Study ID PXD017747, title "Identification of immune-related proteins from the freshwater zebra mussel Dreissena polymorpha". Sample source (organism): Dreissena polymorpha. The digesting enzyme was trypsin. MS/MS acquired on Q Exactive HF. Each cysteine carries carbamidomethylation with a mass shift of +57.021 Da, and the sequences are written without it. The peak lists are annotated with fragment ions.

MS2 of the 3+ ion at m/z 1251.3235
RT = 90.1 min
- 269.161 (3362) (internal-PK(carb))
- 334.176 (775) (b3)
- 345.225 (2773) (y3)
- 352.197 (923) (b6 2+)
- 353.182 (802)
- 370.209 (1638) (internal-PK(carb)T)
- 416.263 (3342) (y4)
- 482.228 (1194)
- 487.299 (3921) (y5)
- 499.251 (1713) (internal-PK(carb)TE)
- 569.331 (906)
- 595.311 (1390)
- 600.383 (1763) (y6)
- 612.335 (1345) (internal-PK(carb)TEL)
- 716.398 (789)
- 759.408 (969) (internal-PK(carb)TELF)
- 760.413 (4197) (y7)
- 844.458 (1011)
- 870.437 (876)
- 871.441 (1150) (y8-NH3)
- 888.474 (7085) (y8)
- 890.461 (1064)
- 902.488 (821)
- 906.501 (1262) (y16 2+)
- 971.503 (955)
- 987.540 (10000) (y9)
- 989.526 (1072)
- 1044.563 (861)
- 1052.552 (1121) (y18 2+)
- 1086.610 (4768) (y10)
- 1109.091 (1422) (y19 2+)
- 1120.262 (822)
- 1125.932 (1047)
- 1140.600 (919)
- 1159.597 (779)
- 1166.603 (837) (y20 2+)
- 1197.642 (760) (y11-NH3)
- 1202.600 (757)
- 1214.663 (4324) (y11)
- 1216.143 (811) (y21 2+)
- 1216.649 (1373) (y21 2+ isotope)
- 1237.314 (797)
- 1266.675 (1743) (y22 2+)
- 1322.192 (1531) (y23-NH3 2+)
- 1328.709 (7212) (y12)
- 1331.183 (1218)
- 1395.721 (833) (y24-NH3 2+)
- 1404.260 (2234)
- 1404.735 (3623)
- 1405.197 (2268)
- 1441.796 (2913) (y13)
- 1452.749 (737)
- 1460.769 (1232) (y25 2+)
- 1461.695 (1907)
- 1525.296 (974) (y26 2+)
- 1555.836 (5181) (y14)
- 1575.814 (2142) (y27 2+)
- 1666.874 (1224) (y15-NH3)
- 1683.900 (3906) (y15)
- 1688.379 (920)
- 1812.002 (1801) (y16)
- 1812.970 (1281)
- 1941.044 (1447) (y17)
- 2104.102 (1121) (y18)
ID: YGLPK(carb)TELFQTVDLYEKQNLNQVVQCIAALGR (0.90)
Mods: carbamylation on K5
Precursor error: +2.2 ppm
Cleavages seen: 24 of 31
Measured neutral mass: 3750.949 Da
Residues whose order the peaks leave open: Y1-L3, P4-K5, L8-Q10, L30-R32